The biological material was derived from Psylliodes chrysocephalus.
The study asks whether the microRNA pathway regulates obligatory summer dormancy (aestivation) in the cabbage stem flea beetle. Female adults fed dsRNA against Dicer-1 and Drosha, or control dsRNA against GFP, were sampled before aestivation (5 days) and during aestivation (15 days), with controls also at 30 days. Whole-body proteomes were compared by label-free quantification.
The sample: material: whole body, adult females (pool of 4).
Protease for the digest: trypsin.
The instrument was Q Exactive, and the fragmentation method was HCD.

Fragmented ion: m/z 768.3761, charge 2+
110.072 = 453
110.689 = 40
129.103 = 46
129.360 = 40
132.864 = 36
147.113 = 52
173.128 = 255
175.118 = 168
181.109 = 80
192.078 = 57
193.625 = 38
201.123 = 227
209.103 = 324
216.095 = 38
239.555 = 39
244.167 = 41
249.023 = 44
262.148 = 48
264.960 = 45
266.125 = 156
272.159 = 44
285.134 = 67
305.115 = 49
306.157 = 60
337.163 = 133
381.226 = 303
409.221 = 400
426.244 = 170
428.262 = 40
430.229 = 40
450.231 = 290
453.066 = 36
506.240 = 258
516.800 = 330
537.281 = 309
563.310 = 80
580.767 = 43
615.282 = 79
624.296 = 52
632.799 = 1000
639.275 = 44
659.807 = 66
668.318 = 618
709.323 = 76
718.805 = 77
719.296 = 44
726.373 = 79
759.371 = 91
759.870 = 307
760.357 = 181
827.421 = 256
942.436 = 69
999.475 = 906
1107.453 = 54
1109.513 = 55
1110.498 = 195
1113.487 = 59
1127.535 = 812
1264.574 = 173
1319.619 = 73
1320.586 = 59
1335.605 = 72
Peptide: SIAHQGDTYISTSR 0.99
Monoisotopic mass: 1534.7376 Da
Mass error: +0.0 ppm
Backbone bonds with an ion: 11 of 13
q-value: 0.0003
Source protein: PDZ and LIM domain protein Zasp (PSYICH_LOCUS8488, A0A9P0CZ39)
Protein's organism: Psylliodes chrysocephalus
Residues whose order the peaks leave open: S1-I2, S11-T12
Assignments: 110.07 [immonium H], 173.13 [a2], 175.12 [y1], 181.11 [internal AH-CO], 201.12 [b2], 209.10 [internal AH], 244.17 [a3], 262.15 [y2], 266.13 [internal HQ], 272.16 [b3], 337.16 [internal AHQ], 381.23 [a4], 409.22 [b4], 450.23 [y4], 537.28 [b5], 563.31 [y5], 624.30 [y11-NH3²⁺], 632.80 [y11²⁺], 659.81 [y12-NH3²⁺], 668.32 [y12²⁺], 709.32 [b7], 726.37 [y6], 759.37 [precursor-H2O²⁺], 759.87 [precursor-NH3²⁺], 827.42 [y7], 942.44 [y8], 999.48 [y9], 1109.51 [y10-H2O], 1110.50 [y10-NH3], 1127.54 [y10], 1264.57 [y11], 1335.61 [y12]